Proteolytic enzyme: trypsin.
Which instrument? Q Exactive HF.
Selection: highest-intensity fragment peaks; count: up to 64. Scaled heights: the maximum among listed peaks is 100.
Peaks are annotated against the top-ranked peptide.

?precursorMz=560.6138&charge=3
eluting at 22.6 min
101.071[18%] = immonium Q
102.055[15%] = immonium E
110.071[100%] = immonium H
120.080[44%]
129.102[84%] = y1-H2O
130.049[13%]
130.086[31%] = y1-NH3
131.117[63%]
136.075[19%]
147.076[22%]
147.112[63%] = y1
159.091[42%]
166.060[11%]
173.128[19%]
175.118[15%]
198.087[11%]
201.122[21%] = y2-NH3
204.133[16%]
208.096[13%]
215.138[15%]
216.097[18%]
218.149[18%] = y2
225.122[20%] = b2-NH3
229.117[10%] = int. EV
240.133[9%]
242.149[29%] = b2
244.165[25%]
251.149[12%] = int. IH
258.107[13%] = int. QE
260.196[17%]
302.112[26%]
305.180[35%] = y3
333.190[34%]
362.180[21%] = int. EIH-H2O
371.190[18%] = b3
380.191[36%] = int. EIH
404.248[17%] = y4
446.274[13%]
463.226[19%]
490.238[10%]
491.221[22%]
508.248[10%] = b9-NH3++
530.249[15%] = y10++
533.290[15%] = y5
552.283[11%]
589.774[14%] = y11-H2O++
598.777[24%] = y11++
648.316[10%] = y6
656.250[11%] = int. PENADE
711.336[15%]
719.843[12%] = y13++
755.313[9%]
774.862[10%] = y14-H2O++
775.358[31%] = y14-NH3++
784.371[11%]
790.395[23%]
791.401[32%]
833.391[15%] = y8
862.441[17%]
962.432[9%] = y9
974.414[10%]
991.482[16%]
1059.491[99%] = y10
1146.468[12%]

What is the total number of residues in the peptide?
15 residues.

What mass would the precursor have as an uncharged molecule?
A neutral mass of 1678.820 Da follows from (m/z − 1.00728) × 3.

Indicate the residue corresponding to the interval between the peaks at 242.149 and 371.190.
That is a gap of 129.041, so it matches glutamate (E) (residue mass 129.043).

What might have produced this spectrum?
LQEIHPENADEVSAK
Assignment confidence: confident
Competing matches: nothing close

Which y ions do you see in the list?
y1, y2, y3, y4, y5, y6, y8, y9, y10, y11 and y13.

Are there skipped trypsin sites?
No.

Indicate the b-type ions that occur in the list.
b2 and b3.

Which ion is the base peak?
m/z 110.071 is assigned as immonium H, that is, the immonium ion of histidine.